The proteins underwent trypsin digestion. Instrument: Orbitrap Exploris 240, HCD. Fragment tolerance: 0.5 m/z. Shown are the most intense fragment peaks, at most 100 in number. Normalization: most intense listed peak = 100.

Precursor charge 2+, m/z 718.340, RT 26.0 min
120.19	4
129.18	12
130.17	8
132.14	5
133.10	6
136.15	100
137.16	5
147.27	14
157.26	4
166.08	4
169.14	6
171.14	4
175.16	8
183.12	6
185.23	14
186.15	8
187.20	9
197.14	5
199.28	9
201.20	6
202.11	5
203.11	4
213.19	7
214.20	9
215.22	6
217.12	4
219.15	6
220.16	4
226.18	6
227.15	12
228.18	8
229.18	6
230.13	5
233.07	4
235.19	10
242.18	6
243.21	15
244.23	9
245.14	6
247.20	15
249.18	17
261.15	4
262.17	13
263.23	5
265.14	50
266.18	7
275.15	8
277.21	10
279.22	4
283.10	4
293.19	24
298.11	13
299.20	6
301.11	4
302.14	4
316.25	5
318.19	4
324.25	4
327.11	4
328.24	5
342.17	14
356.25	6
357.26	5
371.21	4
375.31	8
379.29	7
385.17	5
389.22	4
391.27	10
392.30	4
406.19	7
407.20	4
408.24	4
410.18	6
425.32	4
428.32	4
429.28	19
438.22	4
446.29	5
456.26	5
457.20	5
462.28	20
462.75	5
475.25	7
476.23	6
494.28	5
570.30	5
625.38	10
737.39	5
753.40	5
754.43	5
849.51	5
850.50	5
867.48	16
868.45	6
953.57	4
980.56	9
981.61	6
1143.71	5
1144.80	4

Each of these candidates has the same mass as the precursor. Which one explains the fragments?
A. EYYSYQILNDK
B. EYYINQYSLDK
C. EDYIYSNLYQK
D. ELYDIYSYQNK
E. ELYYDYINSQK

Candidate B. b and y ions matched in the spectrum: 7 for A, 11 for B, 5 for C, 5 for D and 6 for E.

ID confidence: 0.99
Marked peaks: 147.27 y1, 262.17 y2, 375.31 y3, 462.28 y4, 625.38 y5, 753.40 y6, 867.48 y7, 980.56 y8, 1143.71 y9, 293.19 b2, 456.26 b3, 129.18 y1-H2O, 849.51 y7-H2O, 275.15 b2-H2O, 438.22 b3-H2O, 265.14 a2, 428.32 a3, 136.15 immonium Y, 868.45 y7 13C, 981.61 y8 13C, 1144.80 y9 13C